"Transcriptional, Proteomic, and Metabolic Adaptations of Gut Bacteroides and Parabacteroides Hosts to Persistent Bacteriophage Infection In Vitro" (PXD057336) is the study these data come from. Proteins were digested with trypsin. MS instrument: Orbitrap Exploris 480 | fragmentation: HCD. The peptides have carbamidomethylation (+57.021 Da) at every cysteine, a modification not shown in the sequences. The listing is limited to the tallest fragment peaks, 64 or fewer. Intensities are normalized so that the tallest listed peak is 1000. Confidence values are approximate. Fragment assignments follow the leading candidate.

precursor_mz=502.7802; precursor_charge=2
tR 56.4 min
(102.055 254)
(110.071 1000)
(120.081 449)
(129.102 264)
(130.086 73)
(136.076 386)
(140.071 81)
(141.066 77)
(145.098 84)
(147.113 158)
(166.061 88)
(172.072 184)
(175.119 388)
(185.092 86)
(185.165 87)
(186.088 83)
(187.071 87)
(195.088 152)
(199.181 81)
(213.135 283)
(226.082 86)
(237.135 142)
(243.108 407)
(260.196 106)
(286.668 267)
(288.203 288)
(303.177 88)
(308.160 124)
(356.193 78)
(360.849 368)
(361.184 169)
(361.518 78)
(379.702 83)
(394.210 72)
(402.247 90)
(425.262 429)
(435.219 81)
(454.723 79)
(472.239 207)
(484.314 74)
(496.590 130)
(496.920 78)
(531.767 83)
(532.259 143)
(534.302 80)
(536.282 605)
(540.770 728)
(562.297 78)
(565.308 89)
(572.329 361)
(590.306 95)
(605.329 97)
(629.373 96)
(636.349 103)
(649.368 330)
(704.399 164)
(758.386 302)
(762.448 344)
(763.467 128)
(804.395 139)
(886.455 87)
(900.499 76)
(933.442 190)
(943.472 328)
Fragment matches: 175.119 y1 +R | 536.282 y4 +PYT | 649.368 y5 +L | 762.448 y6 +L | 172.072 b2 +NG | 243.108 b3 +A | 356.193 b4 +L | 226.082 b3-NH3 | 136.076 imm(Y)
Putative IDs:
#1 NGALLPYTR	99%
Mass error: +0.8 ppm
Share of listed intensity explained: 22%
Bonds covered: 5 of 8
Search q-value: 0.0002
Neutral mass: 1003.546 Da
Order not shown by the fragments: N1-G2, P6-T8